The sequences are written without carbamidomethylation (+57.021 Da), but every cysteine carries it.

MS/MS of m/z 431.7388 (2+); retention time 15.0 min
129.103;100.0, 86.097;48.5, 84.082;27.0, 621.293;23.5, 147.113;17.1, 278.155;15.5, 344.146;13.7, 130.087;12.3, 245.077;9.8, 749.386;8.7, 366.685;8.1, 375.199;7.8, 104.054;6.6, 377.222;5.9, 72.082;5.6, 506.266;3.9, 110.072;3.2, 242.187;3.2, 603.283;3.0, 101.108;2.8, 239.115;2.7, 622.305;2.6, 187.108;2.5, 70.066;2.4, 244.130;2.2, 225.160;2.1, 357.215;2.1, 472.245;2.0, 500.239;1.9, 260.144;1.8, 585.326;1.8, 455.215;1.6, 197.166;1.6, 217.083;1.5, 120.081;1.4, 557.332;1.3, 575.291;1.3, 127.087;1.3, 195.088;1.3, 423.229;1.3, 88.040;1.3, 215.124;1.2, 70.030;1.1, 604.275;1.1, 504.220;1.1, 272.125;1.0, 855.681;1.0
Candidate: LKDEVMK
Conf.: 0.90
Modified residues: none | Chemical formula: C37H67N9O12S | Measured neutral mass: 861.463 Da | Residues the ladder does not order: none
Identified fragments: 129.103 is y1-H2O, 86.097 is L/I immonium, 84.082 is K-NH3 immonium, 621.293 is y5, 147.113 is y1, 278.155 is y2, 344.146 is int DEV, 130.087 is y1-NH3, 245.077 is int DE, 749.386 is y6, 366.685 is y6-NH3^2+, 375.199 is y6^2+, 104.054 is M immonium, 377.222 is y3, 72.082 is V immonium, 506.266 is y4, 242.187 is b2, 603.283 is y5-H2O, 101.108 is K immonium, 244.130 is int KD, 225.160 is b2-NH3, 357.215 is b3, 472.245 is int KDEV, 260.144 is y2-H2O, 585.326 is b5, 217.083 is int DE-CO, 557.332 is a5, 423.229 is precursor-NH3^2+, 88.040 is D immonium

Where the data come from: Species: Fusarium graminearum. Recorded for this sample: extract: stress granule-enriched fraction. Protease: trypsin. The measurements were made on Q Exactive.